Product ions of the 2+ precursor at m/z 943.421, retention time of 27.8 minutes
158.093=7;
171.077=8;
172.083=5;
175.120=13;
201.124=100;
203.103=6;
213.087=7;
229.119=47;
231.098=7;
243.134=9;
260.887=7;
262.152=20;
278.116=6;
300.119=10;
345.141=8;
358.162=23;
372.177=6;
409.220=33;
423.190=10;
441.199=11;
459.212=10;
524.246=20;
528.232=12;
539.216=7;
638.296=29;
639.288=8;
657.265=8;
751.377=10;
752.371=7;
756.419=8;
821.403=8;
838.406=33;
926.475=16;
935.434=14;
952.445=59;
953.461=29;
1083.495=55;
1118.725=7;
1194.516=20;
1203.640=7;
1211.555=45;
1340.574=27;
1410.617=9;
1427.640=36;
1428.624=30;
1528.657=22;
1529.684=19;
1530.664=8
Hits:
* DIETSEQMNSLNDFSR: secure
Modified residues: none; Calculated monoisotopic mass: 1884.8160 Da; Cleavages seen: 14 of 15; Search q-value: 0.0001; Measured neutral mass: 1884.827 Da
Identified fragments: 158.093: y1-NH3; 175.120: y1; 201.124: a2; 203.103: internal ET-CO; 213.087: internal ET-H2O; 229.119: b2; 231.098: internal ET; 243.134: internal IE; 262.152: y2; 345.141: internal SEQ; 358.162: b3; 409.220: y3; 441.199: b4-H2O; 459.212: b4; 524.246: y4; 528.232: b5-H2O; 638.296: y5; 657.265: b6-H2O; 751.377: y6; 838.406: y7; 935.434: y8-NH3; 952.445: y8; 1083.495: y9; 1194.516: y10-NH3; 1211.555: y10; 1340.574: y11; 1410.617: y12-NH3; 1427.640: y12; 1528.657: y13

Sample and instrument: Sample conditions: organism: Plasmodium falciparum; strain: NF54; extract: streptavidin pull-down of biotinylated proteins; method: nanoLC-MS/MS Orbitrap Exploris 480 DDA positive mode. The peptides result from digestion with trypsin. Peptides were fragmented with HCD.